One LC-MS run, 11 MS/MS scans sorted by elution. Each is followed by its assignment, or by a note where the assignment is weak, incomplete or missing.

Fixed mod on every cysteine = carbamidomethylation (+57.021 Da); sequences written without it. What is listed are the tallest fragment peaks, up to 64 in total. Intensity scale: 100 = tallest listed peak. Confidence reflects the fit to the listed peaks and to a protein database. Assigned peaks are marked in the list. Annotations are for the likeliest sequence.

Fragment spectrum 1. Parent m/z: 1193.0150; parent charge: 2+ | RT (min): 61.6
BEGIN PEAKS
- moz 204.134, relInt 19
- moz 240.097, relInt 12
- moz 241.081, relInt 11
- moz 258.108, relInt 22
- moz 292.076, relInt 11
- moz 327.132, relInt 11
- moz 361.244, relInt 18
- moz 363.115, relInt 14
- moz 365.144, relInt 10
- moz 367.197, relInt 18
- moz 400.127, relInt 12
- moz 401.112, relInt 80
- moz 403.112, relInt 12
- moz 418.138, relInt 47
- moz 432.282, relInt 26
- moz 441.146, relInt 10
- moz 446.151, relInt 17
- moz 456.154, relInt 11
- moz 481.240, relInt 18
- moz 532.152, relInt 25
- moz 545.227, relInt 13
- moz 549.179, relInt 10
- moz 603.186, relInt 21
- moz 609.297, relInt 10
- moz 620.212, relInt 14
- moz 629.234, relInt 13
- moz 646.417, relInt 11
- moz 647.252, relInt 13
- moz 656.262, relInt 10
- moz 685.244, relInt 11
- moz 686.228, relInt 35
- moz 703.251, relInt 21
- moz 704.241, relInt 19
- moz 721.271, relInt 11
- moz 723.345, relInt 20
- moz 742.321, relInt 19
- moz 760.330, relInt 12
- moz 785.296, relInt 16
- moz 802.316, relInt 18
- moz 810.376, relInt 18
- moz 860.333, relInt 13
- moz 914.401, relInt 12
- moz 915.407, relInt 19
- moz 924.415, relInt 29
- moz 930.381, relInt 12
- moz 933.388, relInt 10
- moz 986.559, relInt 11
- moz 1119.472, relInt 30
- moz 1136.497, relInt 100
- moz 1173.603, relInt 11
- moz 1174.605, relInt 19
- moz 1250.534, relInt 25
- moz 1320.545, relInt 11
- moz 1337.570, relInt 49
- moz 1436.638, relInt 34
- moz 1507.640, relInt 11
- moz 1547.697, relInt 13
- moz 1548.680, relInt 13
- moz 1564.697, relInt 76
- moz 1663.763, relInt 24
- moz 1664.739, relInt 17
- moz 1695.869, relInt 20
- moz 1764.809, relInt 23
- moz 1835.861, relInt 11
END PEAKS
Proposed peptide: no peptide assigned
Some peaks fit a peptide that may have been co-isolated: QECMATVGAVSNPDNSNQNYGK (2+, m/z 1192.51): 204.134 is y2, 258.108 is b2, 367.197 is y3, 418.138 is b3, 481.240 is y4, 549.179 is b4, 609.297 is y5, 723.345 is y6, 810.376 is y7, 924.415 is y8, 1136.497 is y10, 1250.534 is y11, 1337.570 is y12, 1436.638 is y13, 1564.697 is y15, 1663.763 is y16, 1764.809 is y17, 1835.861 is y18

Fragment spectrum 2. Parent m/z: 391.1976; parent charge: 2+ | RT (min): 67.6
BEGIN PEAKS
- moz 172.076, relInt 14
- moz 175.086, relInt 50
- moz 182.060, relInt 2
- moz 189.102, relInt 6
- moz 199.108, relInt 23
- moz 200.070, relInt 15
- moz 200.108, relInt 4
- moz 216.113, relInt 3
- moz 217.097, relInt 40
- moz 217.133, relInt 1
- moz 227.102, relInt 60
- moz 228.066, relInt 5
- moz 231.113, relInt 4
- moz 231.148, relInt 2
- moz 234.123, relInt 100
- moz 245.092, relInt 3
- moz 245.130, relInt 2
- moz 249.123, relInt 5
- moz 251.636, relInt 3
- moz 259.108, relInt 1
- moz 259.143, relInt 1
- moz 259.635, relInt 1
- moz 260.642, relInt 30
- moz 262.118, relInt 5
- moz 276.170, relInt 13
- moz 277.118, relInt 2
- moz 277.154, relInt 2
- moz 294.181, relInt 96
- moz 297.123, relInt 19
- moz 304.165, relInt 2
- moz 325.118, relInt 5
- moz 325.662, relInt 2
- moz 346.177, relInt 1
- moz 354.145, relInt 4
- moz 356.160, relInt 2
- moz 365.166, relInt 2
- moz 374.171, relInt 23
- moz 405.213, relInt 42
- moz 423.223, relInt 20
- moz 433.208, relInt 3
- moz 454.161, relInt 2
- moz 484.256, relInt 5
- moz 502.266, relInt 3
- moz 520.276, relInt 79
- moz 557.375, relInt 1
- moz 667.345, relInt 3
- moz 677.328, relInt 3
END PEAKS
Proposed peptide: unassigned

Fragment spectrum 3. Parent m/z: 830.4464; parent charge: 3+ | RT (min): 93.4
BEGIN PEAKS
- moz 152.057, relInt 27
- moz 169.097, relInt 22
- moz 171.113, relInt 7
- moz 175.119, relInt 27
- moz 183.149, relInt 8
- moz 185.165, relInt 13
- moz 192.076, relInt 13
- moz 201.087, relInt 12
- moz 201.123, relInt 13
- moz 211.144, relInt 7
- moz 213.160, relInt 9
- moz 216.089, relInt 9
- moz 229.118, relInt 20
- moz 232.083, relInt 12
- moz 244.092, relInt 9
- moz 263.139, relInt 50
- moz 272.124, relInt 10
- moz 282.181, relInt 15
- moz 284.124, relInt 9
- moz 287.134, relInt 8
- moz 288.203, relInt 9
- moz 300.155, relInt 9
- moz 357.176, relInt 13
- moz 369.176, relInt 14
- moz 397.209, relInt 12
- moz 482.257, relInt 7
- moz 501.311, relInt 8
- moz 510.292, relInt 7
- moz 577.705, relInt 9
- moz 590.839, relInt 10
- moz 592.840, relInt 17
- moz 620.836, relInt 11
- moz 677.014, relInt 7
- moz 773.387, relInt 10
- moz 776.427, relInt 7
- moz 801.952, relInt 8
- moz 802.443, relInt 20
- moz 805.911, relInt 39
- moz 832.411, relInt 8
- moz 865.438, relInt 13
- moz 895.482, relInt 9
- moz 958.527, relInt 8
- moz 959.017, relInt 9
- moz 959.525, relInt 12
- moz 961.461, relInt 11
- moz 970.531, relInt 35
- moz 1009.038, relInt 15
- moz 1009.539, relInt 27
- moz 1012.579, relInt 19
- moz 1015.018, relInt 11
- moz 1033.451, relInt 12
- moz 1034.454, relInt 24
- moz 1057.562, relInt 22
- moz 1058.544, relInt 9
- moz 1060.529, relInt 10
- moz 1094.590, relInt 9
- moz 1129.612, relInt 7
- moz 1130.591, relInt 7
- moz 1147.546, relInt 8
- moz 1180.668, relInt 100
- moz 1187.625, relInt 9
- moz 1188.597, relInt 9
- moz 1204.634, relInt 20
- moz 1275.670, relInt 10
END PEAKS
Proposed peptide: no peptide assigned

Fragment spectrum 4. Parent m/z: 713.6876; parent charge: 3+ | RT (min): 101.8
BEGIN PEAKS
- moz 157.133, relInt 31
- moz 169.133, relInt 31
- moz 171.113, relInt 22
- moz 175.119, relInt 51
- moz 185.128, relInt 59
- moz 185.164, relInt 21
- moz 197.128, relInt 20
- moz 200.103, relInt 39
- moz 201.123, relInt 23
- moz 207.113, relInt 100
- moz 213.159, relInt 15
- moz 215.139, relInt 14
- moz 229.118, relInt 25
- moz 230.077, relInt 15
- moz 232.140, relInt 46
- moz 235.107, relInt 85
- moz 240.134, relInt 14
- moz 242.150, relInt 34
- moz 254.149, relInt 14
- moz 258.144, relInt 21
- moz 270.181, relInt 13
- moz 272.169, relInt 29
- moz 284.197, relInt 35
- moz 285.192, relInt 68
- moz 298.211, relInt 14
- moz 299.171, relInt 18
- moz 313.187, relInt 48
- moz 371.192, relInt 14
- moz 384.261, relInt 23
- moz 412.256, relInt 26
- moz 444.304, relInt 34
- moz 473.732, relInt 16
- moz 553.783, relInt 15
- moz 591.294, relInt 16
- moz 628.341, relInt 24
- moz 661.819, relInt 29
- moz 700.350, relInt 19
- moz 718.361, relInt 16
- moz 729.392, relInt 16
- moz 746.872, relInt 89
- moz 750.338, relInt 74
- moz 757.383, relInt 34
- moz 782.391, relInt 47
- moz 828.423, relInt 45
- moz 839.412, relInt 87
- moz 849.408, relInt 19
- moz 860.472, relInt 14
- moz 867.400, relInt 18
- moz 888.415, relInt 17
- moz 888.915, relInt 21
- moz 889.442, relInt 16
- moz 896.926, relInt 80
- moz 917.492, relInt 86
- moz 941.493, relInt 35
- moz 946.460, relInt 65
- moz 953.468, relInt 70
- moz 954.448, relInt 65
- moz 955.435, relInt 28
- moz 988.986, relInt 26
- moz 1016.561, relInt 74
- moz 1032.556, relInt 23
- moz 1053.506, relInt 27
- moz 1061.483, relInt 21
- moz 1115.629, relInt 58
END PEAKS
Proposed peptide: no peptide assigned
Some peaks fit a peptide that may have been co-isolated: IAVISYDNSIDPVGACVGMR (3+, m/z 713.02): 175.119 is y1, 185.128 is b2, 284.197 is b3, 750.338 is y7, 849.408 is y8, 946.460 is y9, 1061.483 is y10

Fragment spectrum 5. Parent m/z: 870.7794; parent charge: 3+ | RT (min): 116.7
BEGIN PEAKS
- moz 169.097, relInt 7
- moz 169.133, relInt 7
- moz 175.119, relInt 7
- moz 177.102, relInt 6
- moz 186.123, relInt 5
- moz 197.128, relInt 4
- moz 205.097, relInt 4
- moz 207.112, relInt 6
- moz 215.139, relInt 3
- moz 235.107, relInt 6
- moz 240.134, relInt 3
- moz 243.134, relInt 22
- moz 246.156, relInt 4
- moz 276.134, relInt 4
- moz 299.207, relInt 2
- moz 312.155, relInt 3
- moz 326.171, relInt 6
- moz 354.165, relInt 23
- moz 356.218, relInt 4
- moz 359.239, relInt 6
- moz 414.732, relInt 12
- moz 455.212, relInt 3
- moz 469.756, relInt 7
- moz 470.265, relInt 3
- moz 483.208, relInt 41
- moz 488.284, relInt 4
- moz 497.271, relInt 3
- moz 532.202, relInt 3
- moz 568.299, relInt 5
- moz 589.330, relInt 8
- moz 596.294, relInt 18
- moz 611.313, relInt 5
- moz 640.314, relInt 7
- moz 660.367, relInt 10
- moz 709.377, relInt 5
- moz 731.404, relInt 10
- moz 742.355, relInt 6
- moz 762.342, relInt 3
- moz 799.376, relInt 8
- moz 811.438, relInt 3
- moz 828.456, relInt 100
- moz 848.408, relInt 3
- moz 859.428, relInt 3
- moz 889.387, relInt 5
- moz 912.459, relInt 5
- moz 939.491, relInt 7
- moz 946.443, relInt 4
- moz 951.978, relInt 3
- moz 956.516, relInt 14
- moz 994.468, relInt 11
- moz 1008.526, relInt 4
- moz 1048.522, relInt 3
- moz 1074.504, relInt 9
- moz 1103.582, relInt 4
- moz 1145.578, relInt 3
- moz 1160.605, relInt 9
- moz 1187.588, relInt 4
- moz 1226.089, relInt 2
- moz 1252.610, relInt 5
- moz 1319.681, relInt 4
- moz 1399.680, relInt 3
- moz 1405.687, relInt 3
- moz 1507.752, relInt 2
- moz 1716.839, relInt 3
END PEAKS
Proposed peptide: none found

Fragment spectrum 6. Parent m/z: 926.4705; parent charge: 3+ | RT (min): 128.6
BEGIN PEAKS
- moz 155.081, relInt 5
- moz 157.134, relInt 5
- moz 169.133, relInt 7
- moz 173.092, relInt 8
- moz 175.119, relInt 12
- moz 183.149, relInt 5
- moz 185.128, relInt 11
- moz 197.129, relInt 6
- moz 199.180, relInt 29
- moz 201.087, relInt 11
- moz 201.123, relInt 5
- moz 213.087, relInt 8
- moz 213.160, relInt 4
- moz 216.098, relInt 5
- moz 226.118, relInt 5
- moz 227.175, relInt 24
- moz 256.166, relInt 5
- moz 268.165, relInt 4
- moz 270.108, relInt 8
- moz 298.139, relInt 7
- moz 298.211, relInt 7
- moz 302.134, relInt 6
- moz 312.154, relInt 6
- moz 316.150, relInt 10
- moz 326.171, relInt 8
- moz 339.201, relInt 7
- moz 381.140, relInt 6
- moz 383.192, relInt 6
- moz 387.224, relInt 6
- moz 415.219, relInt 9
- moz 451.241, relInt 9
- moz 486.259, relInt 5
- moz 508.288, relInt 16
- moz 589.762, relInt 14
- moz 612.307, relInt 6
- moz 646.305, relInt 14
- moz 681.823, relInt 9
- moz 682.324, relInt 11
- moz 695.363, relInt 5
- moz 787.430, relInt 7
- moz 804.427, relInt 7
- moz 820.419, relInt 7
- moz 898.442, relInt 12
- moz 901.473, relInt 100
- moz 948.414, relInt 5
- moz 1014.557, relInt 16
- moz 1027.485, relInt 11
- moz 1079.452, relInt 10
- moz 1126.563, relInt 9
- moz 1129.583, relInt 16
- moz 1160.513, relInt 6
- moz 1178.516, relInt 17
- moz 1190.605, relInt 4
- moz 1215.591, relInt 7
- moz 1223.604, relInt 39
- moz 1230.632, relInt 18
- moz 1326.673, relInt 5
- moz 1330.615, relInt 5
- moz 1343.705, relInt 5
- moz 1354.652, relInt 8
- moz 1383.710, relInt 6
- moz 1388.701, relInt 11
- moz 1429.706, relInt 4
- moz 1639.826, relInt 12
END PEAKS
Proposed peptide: unknown
Some peaks fit a peptide that may have been co-isolated: LLAEEGPDILCLQEIKSPVDKMPVEGFADLGYR (4+, m/z 926.47): 175.119 is y1, 227.175 is b2, 298.211 is b3, 508.288 is y4, 898.442 is y8, 1027.485 is y9, 1223.604 is y11, 1354.652 is y12

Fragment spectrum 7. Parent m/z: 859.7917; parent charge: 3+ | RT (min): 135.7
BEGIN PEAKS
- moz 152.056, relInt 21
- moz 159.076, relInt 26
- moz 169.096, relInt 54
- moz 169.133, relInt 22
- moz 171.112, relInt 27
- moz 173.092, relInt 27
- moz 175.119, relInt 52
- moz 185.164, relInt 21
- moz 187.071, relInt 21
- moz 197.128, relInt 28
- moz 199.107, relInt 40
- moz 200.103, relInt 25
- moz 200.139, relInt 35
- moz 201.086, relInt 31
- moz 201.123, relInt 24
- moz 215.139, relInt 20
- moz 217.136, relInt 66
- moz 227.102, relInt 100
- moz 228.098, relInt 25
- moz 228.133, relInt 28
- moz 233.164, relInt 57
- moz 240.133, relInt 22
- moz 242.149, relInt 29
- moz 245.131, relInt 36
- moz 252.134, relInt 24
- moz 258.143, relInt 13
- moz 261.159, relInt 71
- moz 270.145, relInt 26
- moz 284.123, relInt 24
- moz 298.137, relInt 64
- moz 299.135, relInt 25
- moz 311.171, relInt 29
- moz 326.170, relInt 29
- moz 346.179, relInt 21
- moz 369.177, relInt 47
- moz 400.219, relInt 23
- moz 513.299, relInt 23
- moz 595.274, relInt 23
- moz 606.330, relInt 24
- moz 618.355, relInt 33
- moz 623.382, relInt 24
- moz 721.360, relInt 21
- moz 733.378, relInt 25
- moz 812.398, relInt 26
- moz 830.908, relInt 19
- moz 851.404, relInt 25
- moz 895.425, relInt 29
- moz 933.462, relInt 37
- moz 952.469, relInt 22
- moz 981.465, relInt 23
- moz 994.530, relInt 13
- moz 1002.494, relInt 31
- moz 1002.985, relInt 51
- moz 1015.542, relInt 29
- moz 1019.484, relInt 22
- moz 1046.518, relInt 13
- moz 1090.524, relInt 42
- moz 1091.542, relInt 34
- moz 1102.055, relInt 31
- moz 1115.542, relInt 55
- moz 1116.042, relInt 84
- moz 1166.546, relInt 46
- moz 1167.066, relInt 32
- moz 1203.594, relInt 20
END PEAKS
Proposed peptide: unidentified

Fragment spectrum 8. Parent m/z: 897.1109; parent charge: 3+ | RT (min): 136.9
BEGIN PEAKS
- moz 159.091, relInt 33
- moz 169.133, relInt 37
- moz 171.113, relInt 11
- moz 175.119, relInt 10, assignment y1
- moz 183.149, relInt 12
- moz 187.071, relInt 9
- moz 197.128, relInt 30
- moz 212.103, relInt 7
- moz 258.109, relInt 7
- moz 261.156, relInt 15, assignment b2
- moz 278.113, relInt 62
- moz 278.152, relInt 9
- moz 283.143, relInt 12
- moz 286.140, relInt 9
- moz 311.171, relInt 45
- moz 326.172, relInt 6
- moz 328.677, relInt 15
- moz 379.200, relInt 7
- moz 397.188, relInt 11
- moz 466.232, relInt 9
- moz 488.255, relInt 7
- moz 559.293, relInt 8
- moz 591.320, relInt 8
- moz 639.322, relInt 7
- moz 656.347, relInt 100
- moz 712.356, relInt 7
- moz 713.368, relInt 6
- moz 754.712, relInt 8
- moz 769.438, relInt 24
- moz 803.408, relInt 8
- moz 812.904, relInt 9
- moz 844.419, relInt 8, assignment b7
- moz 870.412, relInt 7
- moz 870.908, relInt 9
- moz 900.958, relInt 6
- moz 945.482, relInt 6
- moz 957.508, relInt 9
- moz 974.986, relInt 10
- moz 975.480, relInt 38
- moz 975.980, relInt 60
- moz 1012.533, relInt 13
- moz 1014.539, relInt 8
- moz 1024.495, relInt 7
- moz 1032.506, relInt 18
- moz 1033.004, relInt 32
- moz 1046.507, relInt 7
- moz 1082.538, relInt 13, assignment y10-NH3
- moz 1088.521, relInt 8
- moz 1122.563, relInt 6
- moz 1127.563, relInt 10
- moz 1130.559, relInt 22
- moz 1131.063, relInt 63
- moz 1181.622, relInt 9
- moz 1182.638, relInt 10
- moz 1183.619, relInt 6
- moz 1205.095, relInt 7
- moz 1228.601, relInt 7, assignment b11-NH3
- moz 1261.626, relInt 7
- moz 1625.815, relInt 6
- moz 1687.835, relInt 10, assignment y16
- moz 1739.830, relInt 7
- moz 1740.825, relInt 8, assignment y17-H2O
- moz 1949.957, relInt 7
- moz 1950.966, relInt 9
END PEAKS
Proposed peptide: LFVSFYSSARSAGGCDPDLSRLAGR
ID confidence: toss-up
Competing matches: n/a
Likely co-fragmented peptide: GGQQEVLQAAIDKGDITIVGEAYTDGWLPANAQR (4+, m/z 896.96): 488.255 is y4, 559.293 is y5, 656.347 is y6, 1012.533 is y9, 1127.563 is y10

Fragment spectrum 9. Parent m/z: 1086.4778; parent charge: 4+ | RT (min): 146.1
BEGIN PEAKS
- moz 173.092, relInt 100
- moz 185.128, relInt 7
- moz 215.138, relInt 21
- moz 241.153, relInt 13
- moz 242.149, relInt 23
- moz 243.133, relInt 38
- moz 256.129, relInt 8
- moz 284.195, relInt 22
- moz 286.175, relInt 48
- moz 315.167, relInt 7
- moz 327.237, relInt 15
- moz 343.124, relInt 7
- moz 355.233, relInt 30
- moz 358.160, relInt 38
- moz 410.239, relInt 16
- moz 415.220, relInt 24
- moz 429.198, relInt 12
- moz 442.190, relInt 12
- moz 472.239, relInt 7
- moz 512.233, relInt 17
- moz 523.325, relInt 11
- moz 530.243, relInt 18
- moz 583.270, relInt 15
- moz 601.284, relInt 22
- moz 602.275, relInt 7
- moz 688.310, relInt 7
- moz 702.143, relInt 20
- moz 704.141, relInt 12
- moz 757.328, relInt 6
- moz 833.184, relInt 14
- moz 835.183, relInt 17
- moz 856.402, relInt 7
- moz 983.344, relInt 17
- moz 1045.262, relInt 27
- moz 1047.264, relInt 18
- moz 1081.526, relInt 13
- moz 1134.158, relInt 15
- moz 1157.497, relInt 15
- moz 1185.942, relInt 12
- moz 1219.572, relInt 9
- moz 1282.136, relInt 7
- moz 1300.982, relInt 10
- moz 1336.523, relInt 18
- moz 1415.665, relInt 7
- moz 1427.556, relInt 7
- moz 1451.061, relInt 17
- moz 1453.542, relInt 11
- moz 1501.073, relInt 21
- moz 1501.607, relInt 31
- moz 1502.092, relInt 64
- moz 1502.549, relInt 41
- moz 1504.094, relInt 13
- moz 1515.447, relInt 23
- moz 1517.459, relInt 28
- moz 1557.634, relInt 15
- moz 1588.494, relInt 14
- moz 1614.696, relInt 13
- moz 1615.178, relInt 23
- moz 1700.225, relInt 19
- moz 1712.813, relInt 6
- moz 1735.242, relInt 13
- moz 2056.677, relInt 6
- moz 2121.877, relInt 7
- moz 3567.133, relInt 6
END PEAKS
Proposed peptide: none found

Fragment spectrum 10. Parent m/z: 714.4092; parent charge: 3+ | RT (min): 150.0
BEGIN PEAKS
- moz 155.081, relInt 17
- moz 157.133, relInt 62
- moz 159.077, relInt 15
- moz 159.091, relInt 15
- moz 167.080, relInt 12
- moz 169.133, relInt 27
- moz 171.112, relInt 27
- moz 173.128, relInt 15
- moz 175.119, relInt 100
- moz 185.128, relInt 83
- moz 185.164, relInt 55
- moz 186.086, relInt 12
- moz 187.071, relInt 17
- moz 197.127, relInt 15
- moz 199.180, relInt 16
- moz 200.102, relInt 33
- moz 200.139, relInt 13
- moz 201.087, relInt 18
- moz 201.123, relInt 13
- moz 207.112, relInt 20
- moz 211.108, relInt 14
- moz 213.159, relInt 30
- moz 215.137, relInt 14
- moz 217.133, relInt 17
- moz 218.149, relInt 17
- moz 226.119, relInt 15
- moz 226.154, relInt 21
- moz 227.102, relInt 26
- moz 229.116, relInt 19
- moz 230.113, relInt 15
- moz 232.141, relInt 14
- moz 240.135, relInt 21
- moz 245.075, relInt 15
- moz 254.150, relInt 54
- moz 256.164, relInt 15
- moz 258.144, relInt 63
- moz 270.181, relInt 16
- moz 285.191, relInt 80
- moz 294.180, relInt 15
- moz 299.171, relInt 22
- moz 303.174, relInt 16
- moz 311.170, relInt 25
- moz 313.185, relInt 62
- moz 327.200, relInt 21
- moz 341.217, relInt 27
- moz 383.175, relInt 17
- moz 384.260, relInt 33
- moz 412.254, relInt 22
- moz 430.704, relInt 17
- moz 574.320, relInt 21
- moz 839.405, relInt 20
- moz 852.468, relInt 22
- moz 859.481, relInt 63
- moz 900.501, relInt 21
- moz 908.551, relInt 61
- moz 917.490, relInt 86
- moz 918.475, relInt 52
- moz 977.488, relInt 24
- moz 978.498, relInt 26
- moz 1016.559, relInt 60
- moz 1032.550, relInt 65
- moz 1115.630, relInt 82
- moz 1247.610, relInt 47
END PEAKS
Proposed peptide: unassigned

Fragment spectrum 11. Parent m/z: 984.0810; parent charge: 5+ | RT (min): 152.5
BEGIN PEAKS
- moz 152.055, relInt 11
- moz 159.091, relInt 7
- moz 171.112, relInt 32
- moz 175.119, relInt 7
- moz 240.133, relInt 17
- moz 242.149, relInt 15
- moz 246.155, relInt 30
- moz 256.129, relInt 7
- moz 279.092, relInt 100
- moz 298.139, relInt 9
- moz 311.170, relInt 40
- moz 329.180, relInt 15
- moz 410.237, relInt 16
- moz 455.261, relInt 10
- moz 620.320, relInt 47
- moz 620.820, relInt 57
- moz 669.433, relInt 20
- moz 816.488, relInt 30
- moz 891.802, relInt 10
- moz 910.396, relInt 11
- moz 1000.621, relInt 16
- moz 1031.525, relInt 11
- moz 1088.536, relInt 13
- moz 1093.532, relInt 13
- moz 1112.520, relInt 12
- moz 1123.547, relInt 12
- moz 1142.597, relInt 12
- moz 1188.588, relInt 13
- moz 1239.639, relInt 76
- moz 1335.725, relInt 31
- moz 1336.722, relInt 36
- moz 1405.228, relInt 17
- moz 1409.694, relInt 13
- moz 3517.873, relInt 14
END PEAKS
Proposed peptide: not identified

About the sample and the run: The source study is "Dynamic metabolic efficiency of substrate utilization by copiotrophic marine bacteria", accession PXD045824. The study's record names Alteromonas macleodii and Ruegeria pomeroyi DSS-3. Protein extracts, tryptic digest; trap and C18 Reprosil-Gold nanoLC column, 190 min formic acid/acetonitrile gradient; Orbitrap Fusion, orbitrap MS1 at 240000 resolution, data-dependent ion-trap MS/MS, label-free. Sample details: strain: DSS-3; material: cells; medium: glucose + acetate. Digest: trypsin. The instrument used was Orbitrap Fusion.